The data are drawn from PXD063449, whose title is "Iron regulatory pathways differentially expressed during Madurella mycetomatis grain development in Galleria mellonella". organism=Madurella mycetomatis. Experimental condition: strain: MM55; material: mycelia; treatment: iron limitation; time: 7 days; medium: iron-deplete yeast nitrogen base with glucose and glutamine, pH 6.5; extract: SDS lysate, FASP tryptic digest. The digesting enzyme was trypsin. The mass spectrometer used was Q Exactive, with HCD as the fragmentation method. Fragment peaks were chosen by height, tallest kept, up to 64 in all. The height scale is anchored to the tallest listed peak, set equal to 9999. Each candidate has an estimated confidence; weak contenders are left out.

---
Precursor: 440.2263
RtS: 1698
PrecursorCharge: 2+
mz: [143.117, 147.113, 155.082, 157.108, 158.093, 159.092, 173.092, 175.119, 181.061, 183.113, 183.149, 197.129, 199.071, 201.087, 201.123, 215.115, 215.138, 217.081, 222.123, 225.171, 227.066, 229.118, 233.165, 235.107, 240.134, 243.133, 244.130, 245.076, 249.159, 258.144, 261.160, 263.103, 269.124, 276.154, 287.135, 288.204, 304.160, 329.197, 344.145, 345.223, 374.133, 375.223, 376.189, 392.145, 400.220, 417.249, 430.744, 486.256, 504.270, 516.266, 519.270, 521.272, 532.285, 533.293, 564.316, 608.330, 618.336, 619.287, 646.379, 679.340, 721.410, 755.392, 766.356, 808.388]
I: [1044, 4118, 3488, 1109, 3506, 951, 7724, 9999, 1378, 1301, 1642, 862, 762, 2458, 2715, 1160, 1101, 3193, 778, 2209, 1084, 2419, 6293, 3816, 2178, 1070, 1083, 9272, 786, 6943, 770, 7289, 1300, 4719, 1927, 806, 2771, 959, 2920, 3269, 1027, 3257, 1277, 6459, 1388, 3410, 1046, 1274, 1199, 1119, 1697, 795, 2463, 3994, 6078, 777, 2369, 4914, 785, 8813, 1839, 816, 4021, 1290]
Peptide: LFDELDK, probable
Mods: none | Calculated monoisotopic mass: 878.4385 Da | Bonds covered: 5 of 6 | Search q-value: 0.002 | Source protein: EH domain-containing and endocytosis protein 1 (MMYC01_202296, A0A175W8G0) | Location: 304-310 | Species: Madurella mycetomatis | Measured neutral mass: 878.438 Da | Specificity: one end was not made by the enzyme | Order not fixed by the main ion series: L5-D6
Peak annotations: 147.113 [y1] | 375.223 [y3] | 504.270 [y4] | 619.287 [y5] | 766.356 [y6] | 261.160 [b2] | 376.189 [b3] | 244.130 [y2-18] | 486.256 [y4-18] | 233.165 [a2]